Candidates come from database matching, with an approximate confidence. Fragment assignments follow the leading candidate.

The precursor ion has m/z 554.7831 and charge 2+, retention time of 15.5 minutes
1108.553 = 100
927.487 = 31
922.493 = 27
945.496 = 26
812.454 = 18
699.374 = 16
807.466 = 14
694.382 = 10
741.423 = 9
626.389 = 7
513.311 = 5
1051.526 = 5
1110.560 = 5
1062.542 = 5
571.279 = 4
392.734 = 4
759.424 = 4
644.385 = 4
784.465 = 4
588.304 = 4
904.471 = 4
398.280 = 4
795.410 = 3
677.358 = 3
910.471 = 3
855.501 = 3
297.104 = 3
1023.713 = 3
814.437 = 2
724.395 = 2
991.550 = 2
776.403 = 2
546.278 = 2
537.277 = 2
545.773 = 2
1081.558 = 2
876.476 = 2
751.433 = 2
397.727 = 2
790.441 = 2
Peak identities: 1108.553 [p] | 927.487 [b8] | 922.493 [y7] | 812.454 [b7] | 699.374 [b6] | 807.466 [y6] | 694.382 [y5] | 513.311 [internal DIRK] | 1051.526 [y8] | 571.279 [b5] | 784.465 [a7] | 398.280 [internal IRK] | 677.358 [y5-NH3] | 297.104 [y2] | 546.278 [p-H2O++ M+1] | 545.773 [p-H2O++] | 397.727 [b7-H2O++] | 790.441 [y6-NH3]
Best candidate: GEDIRKLDY - very high, 99%
Modified residues: none
Formula: C48H77N13O17
Calculated monoisotopic mass: 1107.5560 Da
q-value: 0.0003
Taxon: Homo sapiens
Measured neutral mass: 1107.552 Da

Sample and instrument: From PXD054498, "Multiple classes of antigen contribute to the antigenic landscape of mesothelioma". organism=Homo sapiens. Experimental condition: material: pleural effusion cells; clinical group: epithelioid malignant pleural mesothelioma; extract: HLA class I peptides (W6/32 immunoprecipitation). The peptides were analyzed without enzymatic digestion. Data were collected on Bruker Daltonics timsTOF series.